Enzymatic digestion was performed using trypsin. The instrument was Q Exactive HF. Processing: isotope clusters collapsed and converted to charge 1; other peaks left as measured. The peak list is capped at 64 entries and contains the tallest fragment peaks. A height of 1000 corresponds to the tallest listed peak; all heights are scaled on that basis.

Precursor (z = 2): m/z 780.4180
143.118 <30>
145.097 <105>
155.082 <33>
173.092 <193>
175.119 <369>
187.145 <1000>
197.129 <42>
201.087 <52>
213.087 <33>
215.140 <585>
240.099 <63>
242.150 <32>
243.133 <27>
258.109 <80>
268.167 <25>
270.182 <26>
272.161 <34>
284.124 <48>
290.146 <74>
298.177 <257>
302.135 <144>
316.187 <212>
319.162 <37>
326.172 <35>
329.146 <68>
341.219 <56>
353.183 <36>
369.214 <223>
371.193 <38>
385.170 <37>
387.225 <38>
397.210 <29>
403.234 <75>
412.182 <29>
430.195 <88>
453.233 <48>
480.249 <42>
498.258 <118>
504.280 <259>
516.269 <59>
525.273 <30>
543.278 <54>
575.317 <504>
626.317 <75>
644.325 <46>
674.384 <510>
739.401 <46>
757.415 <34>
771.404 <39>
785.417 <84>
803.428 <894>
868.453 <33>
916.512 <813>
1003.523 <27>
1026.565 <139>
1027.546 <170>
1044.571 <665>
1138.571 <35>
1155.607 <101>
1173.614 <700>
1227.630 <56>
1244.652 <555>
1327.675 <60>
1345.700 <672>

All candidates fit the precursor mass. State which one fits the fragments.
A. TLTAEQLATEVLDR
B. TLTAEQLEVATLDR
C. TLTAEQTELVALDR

B (TLTAEQLEVATLDR). The b and y ions that match come to 15 for A, 18 for B and 13 for C.

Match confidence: almost certain
Peak annotations: 175.119 (y1) | 290.146 (y2) | 403.234 (y3) | 504.280 (y4) | 575.317 (y5) | 674.384 (y6) | 803.428 (y7) | 916.512 (y8) | 1044.571 (y9) | 1173.614 (y10) | 1244.652 (y11) | 1345.700 (y12) | 215.140 (b2) | 316.187 (b3) | 387.225 (b4) | 516.269 (b5) | 644.325 (b6) | 757.415 (b7) | 785.417 (y7-H2O) | 1026.565 (y9-H2O) | 1027.546 (y9-NH3) | 1155.607 (y10-H2O) | 1227.630 (y11-NH3) | 197.129 (b2-H2O) | 298.177 (b3-H2O) | 369.214 (b4-H2O) | 498.258 (b5-H2O) | 626.317 (b6-H2O) | 739.401 (b7-H2O) | 187.145 (a2) | 145.097 (internal TA-CO) | 155.082 (internal TA-H2O) | 173.092 (internal TA) | 201.087 (internal AE) | 240.099 (internal EQ-H2O) | 242.150 (internal QL) | 243.133 (internal LE) | 258.109 (internal EQ) | 272.161 (internal VAT) | 284.124 (internal TAE-H2O) | 302.135 (internal TAE) | 329.146 (internal AEQ) | 353.183 (internal EQL-H2O) | 371.193 (internal EQL) | 430.195 (internal TAEQ)